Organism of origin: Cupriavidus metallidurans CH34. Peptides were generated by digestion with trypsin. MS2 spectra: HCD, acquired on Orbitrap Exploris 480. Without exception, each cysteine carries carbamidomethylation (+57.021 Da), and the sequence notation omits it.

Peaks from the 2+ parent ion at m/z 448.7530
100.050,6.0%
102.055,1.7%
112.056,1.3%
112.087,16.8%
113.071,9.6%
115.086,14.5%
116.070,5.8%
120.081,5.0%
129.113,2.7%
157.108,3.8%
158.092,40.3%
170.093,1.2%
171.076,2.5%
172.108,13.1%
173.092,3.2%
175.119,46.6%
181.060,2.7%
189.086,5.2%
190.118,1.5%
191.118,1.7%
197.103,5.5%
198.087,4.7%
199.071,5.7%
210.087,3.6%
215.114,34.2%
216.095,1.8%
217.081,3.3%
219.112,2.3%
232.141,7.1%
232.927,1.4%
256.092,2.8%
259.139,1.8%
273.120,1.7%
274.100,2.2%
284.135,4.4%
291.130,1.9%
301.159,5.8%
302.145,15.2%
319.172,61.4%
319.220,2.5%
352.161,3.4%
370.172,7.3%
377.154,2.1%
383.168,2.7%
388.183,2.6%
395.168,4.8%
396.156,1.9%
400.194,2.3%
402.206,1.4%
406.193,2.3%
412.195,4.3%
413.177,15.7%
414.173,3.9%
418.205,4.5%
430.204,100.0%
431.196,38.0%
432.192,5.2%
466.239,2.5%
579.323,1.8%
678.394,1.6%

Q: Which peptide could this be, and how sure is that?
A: {"FAVIAYGR": "near certain, 98%"}

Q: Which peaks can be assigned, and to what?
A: 175.119 y(1)+, 232.141 y(2)+, 466.239 y(4)+, 579.323 y(5)+, 678.394 y(6)+, 219.112 b(2)+, 157.108 y(1)-H2O+, 158.092 y(1)-NH3+, 215.114 y(2)-NH3+, 191.118 a(2)+, 112.087 immonium R-NH3, 120.081 immonium F, 129.113 immonium R

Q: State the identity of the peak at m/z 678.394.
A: The peak at m/z 678.394 is y(6)+: the last 6 residues (VIAYGR), charge 1+.

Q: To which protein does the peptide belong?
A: Bifunctional glutamine synthetase adenylyltransferase/adenylyl-removing enzyme (glnE, Q1LPP6), residues 754 to 761.

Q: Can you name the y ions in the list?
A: y1, y2, y4, y5 and y6.

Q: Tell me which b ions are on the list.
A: b2.